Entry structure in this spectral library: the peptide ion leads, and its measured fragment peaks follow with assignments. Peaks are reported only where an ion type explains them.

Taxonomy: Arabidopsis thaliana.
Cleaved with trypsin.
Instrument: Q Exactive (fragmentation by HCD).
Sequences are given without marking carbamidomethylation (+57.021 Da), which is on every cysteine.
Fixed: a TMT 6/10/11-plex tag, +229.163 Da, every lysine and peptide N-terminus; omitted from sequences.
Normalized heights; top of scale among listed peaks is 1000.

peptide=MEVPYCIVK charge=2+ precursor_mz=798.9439
[133.042, 37] = C(cam) immonium
[136.075, 34] = Y immonium
[230.169, 845] = tag ion
[233.127, 44] = int PY-CO
[261.122, 55] = int PY
[333.214, 125] = a_1
[361.208, 218] = b_1
[376.274, 443] = y_1
[421.152, 157] = int PYC
[462.256, 188] = a_2
[475.341, 211] = y_2
[490.250, 1000] = b_2
[534.234, 69] = int PYCI
[561.323, 189] = a_3
[588.427, 93] = y_3
[589.320, 449] = b_3
[633.307, 35] = int PYCIV
[748.458, 106] = y_4
[849.435, 42] = b_5
[911.519, 53] = y_5
[1008.569, 336] = y_6
[1107.632, 35] = y_7
[1122.555, 28] = b_7
Reliability: 99%